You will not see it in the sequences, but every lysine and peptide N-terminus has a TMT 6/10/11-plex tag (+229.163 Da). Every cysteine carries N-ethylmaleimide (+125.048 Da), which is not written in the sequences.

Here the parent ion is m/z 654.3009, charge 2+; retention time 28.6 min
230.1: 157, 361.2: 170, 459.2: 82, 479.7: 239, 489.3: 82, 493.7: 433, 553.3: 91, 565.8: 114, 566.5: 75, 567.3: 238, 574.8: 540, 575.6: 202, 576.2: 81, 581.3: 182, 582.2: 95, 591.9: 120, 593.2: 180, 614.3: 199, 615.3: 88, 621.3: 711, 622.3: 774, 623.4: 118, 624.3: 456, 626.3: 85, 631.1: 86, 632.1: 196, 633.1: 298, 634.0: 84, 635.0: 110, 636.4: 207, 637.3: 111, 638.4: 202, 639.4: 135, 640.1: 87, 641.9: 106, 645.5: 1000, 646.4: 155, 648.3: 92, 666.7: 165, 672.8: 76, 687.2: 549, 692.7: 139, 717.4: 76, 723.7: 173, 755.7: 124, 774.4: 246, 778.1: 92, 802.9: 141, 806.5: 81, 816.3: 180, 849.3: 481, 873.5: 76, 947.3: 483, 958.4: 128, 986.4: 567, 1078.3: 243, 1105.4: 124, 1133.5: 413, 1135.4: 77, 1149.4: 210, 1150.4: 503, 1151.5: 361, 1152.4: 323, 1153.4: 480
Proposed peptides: {"MMECHFR": 0.99}
Modifications: only the fixed ones
Elemental formula: C53[13C]4H87N14[15N]O14S3
Error: +3.7 ppm
Bond coverage: 6 of 6
Protein: Mitochondrial tRNA-specific 2-thiouridylase 1 (Trmu, Q9DAT5)
Protein positions: 326-332
Protein's organism: Mus musculus
Stretches of unproven order: none
Annotated peaks:
230.1: 157 = none, 361.2: 170 = b1, 459.2: 82 = y3, 479.7: 239 = none, 489.3: 82 = none, 493.7: 433 = b5(2+), 553.3: 91 = none, 565.8: 114 = none, 566.5: 75 = none, 567.3: 238 = b6(2+), 574.8: 540 = none, 575.6: 202 = none, 576.2: 81 = none, 581.3: 182 = none, 582.2: 95 = none, 591.9: 120 = none, 593.2: 180 = a3, 614.3: 199 = none, 615.3: 88 = none, 621.3: 711 = b3, 622.3: 774 = none, 623.4: 118 = none, 624.3: 456 = none, 626.3: 85 = none, 631.1: 86 = none, 632.1: 196 = none, 633.1: 298 = none, 634.0: 84 = none, 635.0: 110 = none, 636.4: 207 = none, 637.3: 111 = none, 638.4: 202 = none, 639.4: 135 = none, 640.1: 87 = none, 641.9: 106 = none, 645.5: 1000 = prec-H2O(2+), 646.4: 155 = none, 648.3: 92 = none, 666.7: 165 = none, 672.8: 76 = none, 687.2: 549 = y4, 692.7: 139 = none, 717.4: 76 = none, 723.7: 173 = none, 755.7: 124 = none, 774.4: 246 = none, 778.1: 92 = none, 802.9: 141 = none, 806.5: 81 = none, 816.3: 180 = y5, 849.3: 481 = b4, 873.5: 76 = none, 947.3: 483 = y6, 958.4: 128 = a5, 986.4: 567 = b5, 1078.3: 243 = none, 1105.4: 124 = none, 1133.5: 413 = b6, 1135.4: 77 = none, 1149.4: 210 = none, 1150.4: 503 = none, 1151.5: 361 = none, 1152.4: 323 = none, 1153.4: 480 = none

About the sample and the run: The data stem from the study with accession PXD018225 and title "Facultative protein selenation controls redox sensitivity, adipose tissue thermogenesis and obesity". Sample source (organism): Mus musculus. The proteins had been digested by trypsin. Setup: LTQ Orbitrap Velos, CID. Expect fragment mass errors of up to 0.5 m/z.